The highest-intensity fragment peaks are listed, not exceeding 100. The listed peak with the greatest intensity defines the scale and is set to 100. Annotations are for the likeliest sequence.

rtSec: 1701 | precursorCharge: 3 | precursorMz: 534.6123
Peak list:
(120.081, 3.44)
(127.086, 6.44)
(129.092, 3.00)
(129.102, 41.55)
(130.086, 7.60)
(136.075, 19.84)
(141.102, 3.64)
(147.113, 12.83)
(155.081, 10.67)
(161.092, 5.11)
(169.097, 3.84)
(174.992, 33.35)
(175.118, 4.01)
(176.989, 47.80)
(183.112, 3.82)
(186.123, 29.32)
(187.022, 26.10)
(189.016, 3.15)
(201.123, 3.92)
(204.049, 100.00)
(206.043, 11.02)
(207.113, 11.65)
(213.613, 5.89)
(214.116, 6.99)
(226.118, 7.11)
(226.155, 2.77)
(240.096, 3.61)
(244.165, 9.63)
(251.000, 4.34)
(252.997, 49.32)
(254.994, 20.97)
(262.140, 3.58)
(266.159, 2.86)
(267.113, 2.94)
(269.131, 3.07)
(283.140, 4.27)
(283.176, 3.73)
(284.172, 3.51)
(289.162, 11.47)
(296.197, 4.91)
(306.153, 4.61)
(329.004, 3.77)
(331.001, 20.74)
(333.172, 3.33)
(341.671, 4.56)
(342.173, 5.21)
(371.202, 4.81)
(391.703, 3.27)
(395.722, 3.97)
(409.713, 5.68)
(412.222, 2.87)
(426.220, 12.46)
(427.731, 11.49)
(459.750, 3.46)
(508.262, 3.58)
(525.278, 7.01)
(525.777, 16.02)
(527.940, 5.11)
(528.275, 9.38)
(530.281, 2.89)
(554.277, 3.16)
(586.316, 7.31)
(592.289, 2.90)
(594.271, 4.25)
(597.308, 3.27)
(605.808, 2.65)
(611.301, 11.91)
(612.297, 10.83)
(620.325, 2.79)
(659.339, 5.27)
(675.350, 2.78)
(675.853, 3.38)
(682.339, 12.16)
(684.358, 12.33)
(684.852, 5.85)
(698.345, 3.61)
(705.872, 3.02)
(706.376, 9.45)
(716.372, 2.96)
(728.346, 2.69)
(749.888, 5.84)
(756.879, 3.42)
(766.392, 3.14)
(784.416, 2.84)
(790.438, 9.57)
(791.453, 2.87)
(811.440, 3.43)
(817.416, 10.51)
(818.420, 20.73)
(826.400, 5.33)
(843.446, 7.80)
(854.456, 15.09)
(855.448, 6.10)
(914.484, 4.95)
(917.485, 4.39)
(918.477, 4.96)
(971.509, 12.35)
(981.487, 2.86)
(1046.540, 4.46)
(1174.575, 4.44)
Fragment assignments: 147.113 -> y1 | 284.172 -> y2 | 371.202 -> y3 | 508.262 -> y4 | 784.416 -> y6 | 855.448 -> y7 | 620.325 -> y10^2 | 684.358 -> y11^2 | 818.420 -> b7 | 409.713 -> b7^2 | 981.487 -> b8 | 728.346 -> b12^2 | 129.102 -> y1-H2O | 130.086 -> y1-NH3 | 266.159 -> y2-H2O | 766.392 -> y6-H2O | 675.350 -> y11-H2O^2 | 675.853 -> y11-NH3^2 | 756.879 -> y12-H2O^2 | 207.113 -> a2 | 136.075 -> immonium Y
Peptide: AYQDRLAYLHSHK
Posterior probability: 90%
Could also be: none
Modified residues: none; Elemental formula: C72H108N22O20; Monoisotopic mass: 1600.8110 Da; Error: +2.5 ppm; Bonds covered: 9 of 12; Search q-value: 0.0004; From protein: Ras GTPase-activating-like protein IQGAP1 (Iqgap1, Q9JKF1); Residues: 794-806; Neutral mass: 1600.815 Da
Apparently also in the isolation window: TSFRPVEVAGQHGGR, 3+, precursor 533.28. Ions: 175.118 -> y1 | 289.162 -> y3 | 426.220 -> y4 | 554.277 -> y5 | 611.301 -> y6 | 682.339 -> y7 | 817.416 -> b7

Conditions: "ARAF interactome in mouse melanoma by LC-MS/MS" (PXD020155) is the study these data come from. The biological source of the sample is Mus musculus. The sample: strain: NRAS-mutated mouse melanoma cells; material: cultured melanoma cells; medium: HAM F-12 with 10% fetal bovine serum; extract: anti-ARAF immunoprecipitation, on-bead tryptic digest. Peptides were generated by digestion with trypsin. Fragmentation: HCD; instrument: Q Exactive HF-X.